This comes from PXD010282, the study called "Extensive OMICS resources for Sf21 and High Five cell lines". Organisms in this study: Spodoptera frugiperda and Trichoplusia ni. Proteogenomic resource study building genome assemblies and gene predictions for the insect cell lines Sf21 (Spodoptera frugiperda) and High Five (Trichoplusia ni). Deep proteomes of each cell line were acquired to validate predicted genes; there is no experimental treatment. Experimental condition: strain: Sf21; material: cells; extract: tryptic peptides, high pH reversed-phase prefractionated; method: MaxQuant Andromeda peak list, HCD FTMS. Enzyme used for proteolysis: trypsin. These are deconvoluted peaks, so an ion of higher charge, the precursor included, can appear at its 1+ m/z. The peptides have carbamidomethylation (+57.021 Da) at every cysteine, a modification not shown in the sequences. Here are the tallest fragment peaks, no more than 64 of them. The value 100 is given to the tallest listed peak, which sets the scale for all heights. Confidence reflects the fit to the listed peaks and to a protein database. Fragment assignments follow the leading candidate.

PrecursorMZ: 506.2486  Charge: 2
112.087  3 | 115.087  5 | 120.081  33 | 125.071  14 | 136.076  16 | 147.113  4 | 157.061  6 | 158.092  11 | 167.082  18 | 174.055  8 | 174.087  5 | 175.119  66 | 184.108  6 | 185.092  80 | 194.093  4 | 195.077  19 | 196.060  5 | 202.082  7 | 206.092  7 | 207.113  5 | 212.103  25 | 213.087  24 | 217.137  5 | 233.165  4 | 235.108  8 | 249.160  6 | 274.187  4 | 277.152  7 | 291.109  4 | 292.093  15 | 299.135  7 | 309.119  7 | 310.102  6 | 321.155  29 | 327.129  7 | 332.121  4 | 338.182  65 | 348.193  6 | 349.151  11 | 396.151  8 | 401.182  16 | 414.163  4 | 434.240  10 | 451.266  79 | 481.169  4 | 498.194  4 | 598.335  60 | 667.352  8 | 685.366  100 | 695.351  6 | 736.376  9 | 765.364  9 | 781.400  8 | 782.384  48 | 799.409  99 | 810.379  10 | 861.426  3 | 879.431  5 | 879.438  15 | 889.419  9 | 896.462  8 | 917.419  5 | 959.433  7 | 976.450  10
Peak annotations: 112.087 [R-NH3 immonium], 120.081 [F immonium], 136.076 [Y immonium], 158.092 [y1-NH3], 174.087 [internal NS-CO], 175.119 [y1], 184.108 [internal PN-CO], 185.092 [a2], 195.077 [b2-H2O], 202.082 [internal NS], 207.113 [internal SF-CO], 212.103 [internal PN], 213.087 [b2], 235.108 [internal SF], 249.160 [internal LY-CO], 277.152 [internal LY], 299.135 [a3], 309.119 [b3-H2O], 310.102 [b3-NH3], 321.155 [y2-NH3], 327.129 [b3], 338.182 [y2], 348.193 [internal SFL], 349.151 [internal NSF], 396.151 [b4-H2O], 414.163 [b4], 434.240 [y3-NH3], 451.266 [y3], 598.335 [y4], 667.352 [y5-H2O], 685.366 [y5], 781.400 [y6-H2O], 782.384 [y6-NH3], 799.409 [y6], 879.438 [y7-NH3], 896.462 [y7]
Top hit: DPNSFLYR [almost certain, 99%]
PTMs: none
Chemical formula: C46H66N12O14
Error: +0.5 ppm
Share of listed intensity explained: 82%
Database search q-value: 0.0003